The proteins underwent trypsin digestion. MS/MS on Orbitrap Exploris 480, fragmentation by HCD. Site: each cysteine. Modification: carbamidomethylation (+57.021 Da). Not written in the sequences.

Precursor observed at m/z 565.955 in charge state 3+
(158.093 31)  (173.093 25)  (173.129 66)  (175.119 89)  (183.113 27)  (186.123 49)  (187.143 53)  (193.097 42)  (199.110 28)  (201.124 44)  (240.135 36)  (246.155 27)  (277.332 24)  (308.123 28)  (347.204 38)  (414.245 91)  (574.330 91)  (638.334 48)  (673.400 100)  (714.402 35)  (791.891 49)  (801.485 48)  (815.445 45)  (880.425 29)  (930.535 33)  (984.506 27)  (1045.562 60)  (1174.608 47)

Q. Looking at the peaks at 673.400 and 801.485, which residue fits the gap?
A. They sit 128.085 apart, and that matches lysine (K) (residue mass 128.095).

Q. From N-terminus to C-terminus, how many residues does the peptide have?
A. 15 residues long.

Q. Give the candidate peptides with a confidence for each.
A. LSGYTEDEKVNIATR (confidence 0.99)

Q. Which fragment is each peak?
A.
y6: 673.400
y5: 574.330
y1: 175.119
a2: 173.129
y9: 1045.562
y14^2+: 791.891
y7: 801.485
y11^2+: 638.334
y10: 1174.608
b2: 201.124
y3: 347.204
b3-18: 240.135
y8: 930.535
y1-17: 158.093
SGY internal: 308.123
b2-18: 183.113
AT internal: 173.093

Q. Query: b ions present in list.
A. b2.

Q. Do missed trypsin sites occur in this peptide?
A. The enzyme failed to cut after K9, giving a count of 1.